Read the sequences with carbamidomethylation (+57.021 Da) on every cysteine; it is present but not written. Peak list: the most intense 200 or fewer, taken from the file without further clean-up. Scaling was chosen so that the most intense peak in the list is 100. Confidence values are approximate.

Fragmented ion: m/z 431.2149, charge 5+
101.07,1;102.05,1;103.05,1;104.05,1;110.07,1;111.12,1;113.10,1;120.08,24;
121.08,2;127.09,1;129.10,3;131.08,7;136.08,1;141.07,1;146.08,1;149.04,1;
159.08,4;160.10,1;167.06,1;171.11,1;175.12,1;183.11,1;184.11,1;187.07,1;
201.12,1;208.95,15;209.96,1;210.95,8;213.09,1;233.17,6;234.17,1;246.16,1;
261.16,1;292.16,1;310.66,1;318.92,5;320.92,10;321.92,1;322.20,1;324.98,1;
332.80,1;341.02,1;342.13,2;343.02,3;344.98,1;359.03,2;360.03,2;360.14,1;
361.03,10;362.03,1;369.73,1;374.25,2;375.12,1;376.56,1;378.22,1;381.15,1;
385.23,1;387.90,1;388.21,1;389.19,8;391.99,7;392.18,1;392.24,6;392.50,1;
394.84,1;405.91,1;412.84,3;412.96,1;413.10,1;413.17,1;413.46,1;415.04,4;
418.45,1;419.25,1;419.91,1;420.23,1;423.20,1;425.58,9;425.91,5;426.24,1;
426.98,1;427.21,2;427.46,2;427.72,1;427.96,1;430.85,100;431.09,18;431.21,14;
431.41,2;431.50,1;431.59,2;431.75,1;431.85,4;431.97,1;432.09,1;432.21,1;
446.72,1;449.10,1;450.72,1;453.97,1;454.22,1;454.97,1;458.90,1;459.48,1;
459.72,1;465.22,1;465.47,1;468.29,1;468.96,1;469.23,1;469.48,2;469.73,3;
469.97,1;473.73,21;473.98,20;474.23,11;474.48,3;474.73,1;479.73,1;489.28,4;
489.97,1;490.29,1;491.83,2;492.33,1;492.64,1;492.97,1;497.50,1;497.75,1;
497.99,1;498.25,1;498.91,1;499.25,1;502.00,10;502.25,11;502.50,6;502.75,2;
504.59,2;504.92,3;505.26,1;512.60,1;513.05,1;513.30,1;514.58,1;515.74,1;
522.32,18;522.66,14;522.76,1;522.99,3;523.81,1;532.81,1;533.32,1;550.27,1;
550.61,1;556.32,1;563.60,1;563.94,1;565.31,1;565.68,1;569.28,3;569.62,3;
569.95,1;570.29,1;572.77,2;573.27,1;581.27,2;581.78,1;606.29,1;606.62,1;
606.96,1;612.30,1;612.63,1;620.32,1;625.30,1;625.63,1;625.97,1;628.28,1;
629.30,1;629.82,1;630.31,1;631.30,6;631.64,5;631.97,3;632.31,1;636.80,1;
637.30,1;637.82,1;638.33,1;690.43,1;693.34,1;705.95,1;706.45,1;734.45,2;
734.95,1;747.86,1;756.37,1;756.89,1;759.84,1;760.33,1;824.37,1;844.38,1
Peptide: FLGEGHHRVQENQMDKAR
How sure: 0.99
Modifications: none | Elemental formula: C90H142N32O28S | Precursor mass error: -0.5 ppm | Explained intensity: 15% | Bonds covered: 11 of 17 | Species: Homo sapiens | Precursor neutral mass: 2151.038 Da | Residues whose order the peaks leave open: F1-L2, R8-Q13
Peaks accounted for: 101.07 (imm Q), 102.05 (imm E), 104.05 (imm M), 110.07 (imm H), 120.08 (imm F), 121.08 (imm F M+1), 175.12 (y1), 233.17 (a2), 234.17 (a2 M+1), 246.16 (y2), 261.16 (b2), 310.66 (y5^2+), 374.25 (y3), 423.20 (y7-NH3^2+), 458.90 (y11^3+), 489.28 (y4), 504.59 (y12^3+), 504.92 (y12^3+ M+1), 505.26 (y12^3+ M+2), 550.27 (y13^3+), 550.61 (y13^3+ M+1), 569.28 (y14^3+), 569.62 (y14^3+ M+1), 569.95 (y14^3+ M+2), 570.29 (y14^3+ M+3), 612.30 (y15^3+), 612.63 (y15^3+ M+1), 620.32 (y5), 631.30 (y16^3+), 631.64 (y16^3+ M+1), 631.97 (y16^3+ M+2), 632.31 (y16^3+ M+3), 747.86 (y12-NH3^2+), 756.37 (y12^2+)

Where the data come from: This one is from Homo sapiens. Sample conditions: genotype: CPE knockout. Was there a digestion step? No, the peptides were measured without protease treatment. The spectra were recorded on Orbitrap Exploris 480.